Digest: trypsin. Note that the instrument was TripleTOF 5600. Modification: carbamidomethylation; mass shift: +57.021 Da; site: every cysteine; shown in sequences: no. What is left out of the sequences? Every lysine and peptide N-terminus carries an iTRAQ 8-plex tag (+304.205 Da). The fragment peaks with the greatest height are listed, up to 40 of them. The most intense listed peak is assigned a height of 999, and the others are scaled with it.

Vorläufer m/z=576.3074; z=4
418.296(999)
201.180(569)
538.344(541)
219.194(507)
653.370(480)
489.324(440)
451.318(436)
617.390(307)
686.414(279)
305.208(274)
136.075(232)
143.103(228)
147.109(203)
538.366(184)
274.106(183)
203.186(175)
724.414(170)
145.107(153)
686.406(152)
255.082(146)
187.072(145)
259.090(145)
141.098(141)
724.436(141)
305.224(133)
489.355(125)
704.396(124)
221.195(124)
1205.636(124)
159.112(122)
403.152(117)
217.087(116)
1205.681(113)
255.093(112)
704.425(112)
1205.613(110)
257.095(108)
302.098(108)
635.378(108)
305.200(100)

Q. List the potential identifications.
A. LAQSVTDGELEMADSK (prob. 99%)

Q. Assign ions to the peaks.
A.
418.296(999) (b1)
201.180(569) (none)
538.344(541) (y2)
219.194(507) (none)
653.370(480) (y3)
489.324(440) (b2)
451.318(436) (y1)
617.390(307) (b3)
686.414(279) (b4-H2O)
305.208(274) (none)
136.075(232) (none)
143.103(228) (none)
147.109(203) (none)
538.366(184) (none)
274.106(183) (none)
203.186(175) (none)
724.414(170) (y4)
145.107(153) (none)
686.406(152) (none)
255.082(146) (none)
187.072(145) (internal-GE)
259.090(145) (none)
141.098(141) (none)
724.436(141) (none)
305.224(133) (none)
489.355(125) (none)
704.396(124) (none)
221.195(124) (none)
1205.636(124) (b9)
159.112(122) (none)
403.152(117) (none)
217.087(116) (none)
1205.681(113) (none)
255.093(112) (none)
704.425(112) (b4)
1205.613(110) (none)
257.095(108) (none)
302.098(108) (internal-DGE)
635.378(108) (y3-H2O)
305.200(100) (none)

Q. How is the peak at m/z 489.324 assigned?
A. At m/z 489.324: b2, corresponding to the first 2 residues (LA), charge 1+.

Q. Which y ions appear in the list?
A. y1, y2, y3 and y4.

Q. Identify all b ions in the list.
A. b1, b2, b3, b4 and b9.

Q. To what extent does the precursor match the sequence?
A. The mass error is +0.9 ppm, as the calculated m/z is 576.3069.